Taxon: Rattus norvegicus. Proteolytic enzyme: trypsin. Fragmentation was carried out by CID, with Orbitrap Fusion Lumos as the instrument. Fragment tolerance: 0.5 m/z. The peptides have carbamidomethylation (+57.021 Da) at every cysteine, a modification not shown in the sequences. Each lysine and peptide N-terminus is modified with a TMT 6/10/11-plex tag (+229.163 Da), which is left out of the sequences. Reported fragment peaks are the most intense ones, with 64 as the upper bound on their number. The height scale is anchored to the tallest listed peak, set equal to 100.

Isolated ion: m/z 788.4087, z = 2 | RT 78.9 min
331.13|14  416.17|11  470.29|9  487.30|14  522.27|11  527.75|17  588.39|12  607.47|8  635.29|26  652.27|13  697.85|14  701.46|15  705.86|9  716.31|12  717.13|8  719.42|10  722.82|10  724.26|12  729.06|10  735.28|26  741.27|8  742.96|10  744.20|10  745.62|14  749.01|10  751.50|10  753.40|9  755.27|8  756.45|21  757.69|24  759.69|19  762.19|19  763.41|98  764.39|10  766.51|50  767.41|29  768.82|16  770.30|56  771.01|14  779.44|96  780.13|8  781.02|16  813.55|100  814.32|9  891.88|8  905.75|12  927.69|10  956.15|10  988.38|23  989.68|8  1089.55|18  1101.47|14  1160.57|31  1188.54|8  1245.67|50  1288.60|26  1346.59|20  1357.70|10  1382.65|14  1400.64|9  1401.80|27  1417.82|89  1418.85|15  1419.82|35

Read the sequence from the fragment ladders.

Precursor neutral mass is 1574.803 Da (m/z 788.4087, charge state 2+).

y series from the C-terminal end, starting value H2O + H+ (19.018):
y ion 416.17: +397.15 = an open gap
y ion 487.30: +71.13 = A
y ion 588.39: +101.09 = T
y ion 716.31: +127.92 = Q
y ion 813.55: +97.24 = P
y ion 1101.47: +287.92 = tentatively C(+57.02) + Q, order unknown
y ion 1188.54: +87.07 = S
y ion 1245.67: +57.13 = G
From the last y ion to the whole peptide (MH+): 330.14 = T with the terminal +229.16

Start at 1.007 (a proton) and follow the b series from the N-terminus:
b1 331.13: +330.12 = T with the terminal +229.16
b ion 635.29: +304.16 = an open gap
b ion 763.41: +128.12 = Q
b ion 988.38: +224.97 = tentatively P + Q, order unknown
b ion 1089.55: +101.17 = T
b ion 1160.57: +71.02 = A
b ion 1288.60: +128.03 = Q
b ion 1401.80: +113.20 = L/I
Remainder from the last b ion to MH+ minus water: 156.00 = R

The complement of y 1101.47 lies 159.94 from b 635.29: C(+57.02)

Record: peptide TGSCQPQTAQLR, matched; mass 1574.804 Da, calculated. The masses do not tell L from I, so that choice is not read from the ladders.

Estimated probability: 0.99
Annotated peaks: 331.13 b1, 416.17 y3, 470.29 y4-NH3, 487.30 y4, 588.39 y5, 635.29 b4, 716.31 y6, 763.41 b5, 764.39 b5 isotope, 779.44 parent-H2O++, 780.13 parent-NH3++, 813.55 y7, 988.38 b7, 1089.55 b8, 1101.47 y9, 1160.57 b9, 1188.54 y10, 1245.67 y11, 1288.60 b10, 1401.80 b11